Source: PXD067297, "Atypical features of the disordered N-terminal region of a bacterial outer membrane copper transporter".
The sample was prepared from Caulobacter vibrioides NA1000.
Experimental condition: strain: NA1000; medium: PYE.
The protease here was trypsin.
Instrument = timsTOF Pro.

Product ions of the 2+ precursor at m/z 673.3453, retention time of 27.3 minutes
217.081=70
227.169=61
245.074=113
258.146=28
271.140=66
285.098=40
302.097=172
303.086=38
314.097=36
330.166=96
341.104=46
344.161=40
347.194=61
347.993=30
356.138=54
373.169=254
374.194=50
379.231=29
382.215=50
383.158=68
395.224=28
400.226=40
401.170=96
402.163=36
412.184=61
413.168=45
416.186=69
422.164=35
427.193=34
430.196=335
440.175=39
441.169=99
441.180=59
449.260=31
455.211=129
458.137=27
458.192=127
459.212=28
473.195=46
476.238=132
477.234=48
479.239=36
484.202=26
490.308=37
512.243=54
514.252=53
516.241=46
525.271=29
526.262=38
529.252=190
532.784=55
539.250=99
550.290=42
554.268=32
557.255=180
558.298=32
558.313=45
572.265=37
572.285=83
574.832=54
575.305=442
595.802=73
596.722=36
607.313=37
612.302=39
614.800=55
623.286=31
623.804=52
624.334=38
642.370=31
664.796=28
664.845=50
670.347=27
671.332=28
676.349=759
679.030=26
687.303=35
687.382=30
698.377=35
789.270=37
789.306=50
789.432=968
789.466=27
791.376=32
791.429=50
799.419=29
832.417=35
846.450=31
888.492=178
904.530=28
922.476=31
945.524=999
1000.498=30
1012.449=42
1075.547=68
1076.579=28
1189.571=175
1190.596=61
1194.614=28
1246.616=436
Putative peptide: VGN(deam)EGVITVEEAK (40%)
Neutral mass: 1344.676 Da
Ions assigned:
GN(deam)E internal	302.097
y3-NH3	330.166
y3	347.194
a4	373.169
b4-H2O	383.158
y7²⁺	395.224
b4	401.170
a5	430.196
b5-H2O	440.175
b5-NH3	441.169
b5	458.192
y4-NH3	459.212
y4	476.238
b6-H2O	539.250
b6	557.255
y5	575.305
y12-H2O²⁺	614.800
y12²⁺	623.804
precursor-NH3²⁺	664.845
b7	670.347
y6	676.349
y7	789.432
y8	888.492
y9	945.524
y12	1246.616